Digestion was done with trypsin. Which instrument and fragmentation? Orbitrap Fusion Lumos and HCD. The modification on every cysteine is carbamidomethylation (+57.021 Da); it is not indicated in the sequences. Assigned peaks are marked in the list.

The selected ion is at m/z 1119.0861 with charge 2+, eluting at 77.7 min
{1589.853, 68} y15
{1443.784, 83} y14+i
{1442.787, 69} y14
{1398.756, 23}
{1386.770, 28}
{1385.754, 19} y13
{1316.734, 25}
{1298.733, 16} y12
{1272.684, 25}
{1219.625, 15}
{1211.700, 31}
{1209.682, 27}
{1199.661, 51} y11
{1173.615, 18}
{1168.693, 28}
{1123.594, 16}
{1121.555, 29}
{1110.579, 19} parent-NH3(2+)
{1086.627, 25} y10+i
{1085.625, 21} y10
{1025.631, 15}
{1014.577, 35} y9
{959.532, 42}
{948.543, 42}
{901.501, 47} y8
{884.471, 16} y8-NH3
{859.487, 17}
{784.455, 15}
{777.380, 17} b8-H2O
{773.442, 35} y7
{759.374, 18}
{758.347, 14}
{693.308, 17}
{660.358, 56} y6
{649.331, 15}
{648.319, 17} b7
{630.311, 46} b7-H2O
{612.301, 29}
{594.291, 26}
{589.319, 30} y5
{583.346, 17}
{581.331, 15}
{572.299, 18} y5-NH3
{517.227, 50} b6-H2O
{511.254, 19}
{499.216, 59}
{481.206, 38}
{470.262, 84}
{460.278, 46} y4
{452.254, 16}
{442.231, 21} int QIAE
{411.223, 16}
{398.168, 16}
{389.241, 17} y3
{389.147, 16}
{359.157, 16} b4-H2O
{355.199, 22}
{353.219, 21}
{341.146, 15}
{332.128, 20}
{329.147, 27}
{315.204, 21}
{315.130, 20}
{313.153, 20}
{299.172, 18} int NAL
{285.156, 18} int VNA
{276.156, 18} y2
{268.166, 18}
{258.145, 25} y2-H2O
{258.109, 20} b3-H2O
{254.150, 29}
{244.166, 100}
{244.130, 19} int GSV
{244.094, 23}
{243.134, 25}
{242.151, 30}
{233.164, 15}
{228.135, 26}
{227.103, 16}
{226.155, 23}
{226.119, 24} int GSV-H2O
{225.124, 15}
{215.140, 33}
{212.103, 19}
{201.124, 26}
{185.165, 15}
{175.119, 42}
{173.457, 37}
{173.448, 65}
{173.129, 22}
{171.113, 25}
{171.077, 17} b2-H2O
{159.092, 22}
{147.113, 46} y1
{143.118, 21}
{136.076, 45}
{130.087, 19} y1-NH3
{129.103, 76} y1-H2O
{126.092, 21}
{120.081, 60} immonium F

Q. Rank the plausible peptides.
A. TSSTGTIFGSVNALQIAEALEK
How sure: strong
Close rivals: TSSTGTIFGSVNAIQIAEALEK [very weak]

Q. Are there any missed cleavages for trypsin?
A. None.

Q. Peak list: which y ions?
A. y1, y2, y3, y4, y5, y6, y7, y8, y9, y10, y11, y12, y13, y14 and y15.

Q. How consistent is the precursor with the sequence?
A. Calc. m/z 1119.0866, error -0.5 ppm.

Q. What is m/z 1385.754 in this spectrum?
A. m/z: 1385.754 | Ion: y13 | Description: the last 13 residues (SVNALQIAEALEK), charge 1+